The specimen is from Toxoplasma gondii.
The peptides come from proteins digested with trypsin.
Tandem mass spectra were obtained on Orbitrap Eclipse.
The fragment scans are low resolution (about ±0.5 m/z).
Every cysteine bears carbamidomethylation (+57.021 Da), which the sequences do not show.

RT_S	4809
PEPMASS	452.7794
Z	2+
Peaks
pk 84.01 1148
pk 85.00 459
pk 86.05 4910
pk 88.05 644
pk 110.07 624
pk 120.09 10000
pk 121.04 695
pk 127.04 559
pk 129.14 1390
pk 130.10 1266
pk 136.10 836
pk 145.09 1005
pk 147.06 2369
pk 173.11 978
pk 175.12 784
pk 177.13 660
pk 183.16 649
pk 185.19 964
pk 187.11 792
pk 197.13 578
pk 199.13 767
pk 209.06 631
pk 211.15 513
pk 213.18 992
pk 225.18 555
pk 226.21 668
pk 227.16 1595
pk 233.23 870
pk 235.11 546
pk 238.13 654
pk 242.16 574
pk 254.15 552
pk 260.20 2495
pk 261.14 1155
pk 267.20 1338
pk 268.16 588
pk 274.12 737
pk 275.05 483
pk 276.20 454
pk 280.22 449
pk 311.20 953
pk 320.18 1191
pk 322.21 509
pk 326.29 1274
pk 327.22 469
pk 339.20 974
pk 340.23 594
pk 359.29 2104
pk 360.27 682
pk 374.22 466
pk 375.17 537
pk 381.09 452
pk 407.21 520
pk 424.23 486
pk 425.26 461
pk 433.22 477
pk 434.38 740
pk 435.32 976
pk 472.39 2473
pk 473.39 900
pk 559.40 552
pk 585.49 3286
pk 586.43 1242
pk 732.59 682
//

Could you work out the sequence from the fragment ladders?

The neutral mass of the precursor (m/z 452.7794, 2+) is 903.544 Da.

The y-ion series, read from the C-terminus, with a start of 19.018 (water plus a proton):
y1 147.06: +128.04 = K/Q
y2 260.20: +113.14 = L/I
y3 359.29: +99.09 = V
y4 472.39: +113.10 = L/I
y5 585.49: +113.10 = L/I
y6 732.59: +147.10 = F
Delta (MH+ - last y): 171.96 = a mass that would fit A + T, or D + G

b ladder, read from the N-terminal end, beginning with a proton (1.007):
b2 173.11: +172.10 = a mass that would fit A + T, or D + G
b3 320.18: +147.07 = F
b4 433.22: +113.04 = L/I

Together the steps give (172.10 Da)FLLVL(K/Q), with each open stretch written as its mass. I and L are not distinguished.

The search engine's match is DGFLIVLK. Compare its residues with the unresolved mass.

Gap 172.10 -> DG (172.048)
The whole peptide comes to 903.543 Da, against 903.544 measured.

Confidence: 99%
Peak labels: F immonium 120.09 | L/I immonium 86.05 | y5 585.49 | y2 260.20 | y4 472.39 | y1 147.06 | y3 359.29 | y1-H2O 129.14 | y5 M+1 586.43 | b3 320.18 | a2 145.09 | b2 173.11 | y4 M+1 473.39 | y3 M+1 360.27 | y6 732.59 | a1 88.05 | b4 433.22